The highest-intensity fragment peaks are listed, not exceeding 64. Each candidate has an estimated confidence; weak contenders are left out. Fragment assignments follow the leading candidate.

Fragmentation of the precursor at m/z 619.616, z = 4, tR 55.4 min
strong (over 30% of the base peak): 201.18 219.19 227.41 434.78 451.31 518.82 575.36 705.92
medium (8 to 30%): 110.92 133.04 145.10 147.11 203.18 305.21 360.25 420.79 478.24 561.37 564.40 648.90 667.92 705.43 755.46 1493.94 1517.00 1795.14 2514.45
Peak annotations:
mz,ion
133.04,imm C(cam)
305.21,whole tag
434.78,b(2)²⁺
451.31,y(1)
518.82,b(4)²⁺
564.40,y(2)
575.36,b(5)²⁺
648.90,b(6)²⁺
705.92,b(7)²⁺
755.46,b(8)²⁺
Potential peptides:
1. (itraq8)-MK(itraq8)PALFNVLC(cam)EIK(itraq8)	99%
Mods: an iTRAQ 8-plex tag on the N-terminus, an iTRAQ 8-plex tag on K2, carbamidomethylation on C10 and an iTRAQ 8-plex tag on K13
Elemental formula: C92[13C]21H191N26[15N]3O27S2
Monoisotopic mass: 2474.4521 Da
Bonds covered: 8 of 12
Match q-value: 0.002
Taxon: Capra hircus

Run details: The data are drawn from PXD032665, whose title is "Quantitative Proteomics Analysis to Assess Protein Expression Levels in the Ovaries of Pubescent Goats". The sample under study is from Capra hircus. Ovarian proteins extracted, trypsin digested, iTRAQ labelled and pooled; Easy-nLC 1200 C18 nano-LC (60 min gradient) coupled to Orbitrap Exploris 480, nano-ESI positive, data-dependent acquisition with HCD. Conditions of this sample: strain: Anhui white goat; material: ovary; itraq mix: prepubertal and pubertal ovaries. The proteins were cleaved with trypsin.